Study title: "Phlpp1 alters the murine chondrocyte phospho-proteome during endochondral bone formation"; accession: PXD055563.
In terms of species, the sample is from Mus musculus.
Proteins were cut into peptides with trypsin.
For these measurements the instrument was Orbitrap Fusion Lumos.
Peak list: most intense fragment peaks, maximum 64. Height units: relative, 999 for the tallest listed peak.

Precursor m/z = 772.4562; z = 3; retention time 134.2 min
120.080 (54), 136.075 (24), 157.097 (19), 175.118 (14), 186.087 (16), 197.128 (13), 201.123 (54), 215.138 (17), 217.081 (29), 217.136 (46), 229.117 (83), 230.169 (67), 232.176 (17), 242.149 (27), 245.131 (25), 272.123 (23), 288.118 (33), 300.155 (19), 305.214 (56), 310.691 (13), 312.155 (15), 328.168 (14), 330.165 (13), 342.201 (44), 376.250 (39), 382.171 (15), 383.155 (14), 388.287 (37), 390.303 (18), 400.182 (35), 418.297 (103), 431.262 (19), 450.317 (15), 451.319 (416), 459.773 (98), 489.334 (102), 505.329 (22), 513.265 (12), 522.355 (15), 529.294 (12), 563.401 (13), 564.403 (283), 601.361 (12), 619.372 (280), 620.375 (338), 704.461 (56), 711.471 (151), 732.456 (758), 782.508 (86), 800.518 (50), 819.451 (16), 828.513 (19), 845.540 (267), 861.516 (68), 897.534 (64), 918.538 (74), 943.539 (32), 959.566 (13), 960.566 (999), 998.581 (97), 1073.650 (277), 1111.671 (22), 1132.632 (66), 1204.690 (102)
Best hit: [TMTpro]-ISNLIDIMITDAFLK[TMTpro], 99%
Mods: a TMTpro tag on the N-terminus and a TMTpro tag on K15; Chemical formula: C94[13C]14H181N19[15N]4O29S; Monoisotopic mass: 2314.3467 Da; Precursor error: +0.0 ppm; Source protein: Deoxynucleoside triphosphate triphosphohydrolase SAMHD1 (Samhd1, Q60710); Residues: 421-435; Order taken from the database: none
Ion assignments:
120.080: Imm-F
197.128: int. IT-H2O
201.123: int. ID-CO
215.138: int. IT
217.081: int. TD
217.136: int. IM-CO
229.117: int. ID
245.131: int. IM
288.118: int. TDA
305.214: cleaved tag
312.155: int. ITD-H2O
330.165: int. ITD
342.201: int. LID
390.303: a1
418.297: b1
451.319: y1
505.329: b2
564.403: y2
601.361: b3-H2O
619.372: b3
704.461: a4
711.471: y3
732.456: b4
782.508: y4
828.513: b5-NH3
845.540: b5
897.534: y5
943.539: b6-NH3
960.566: b6
998.581: y6
1073.650: b7
1111.671: y7
1204.690: b8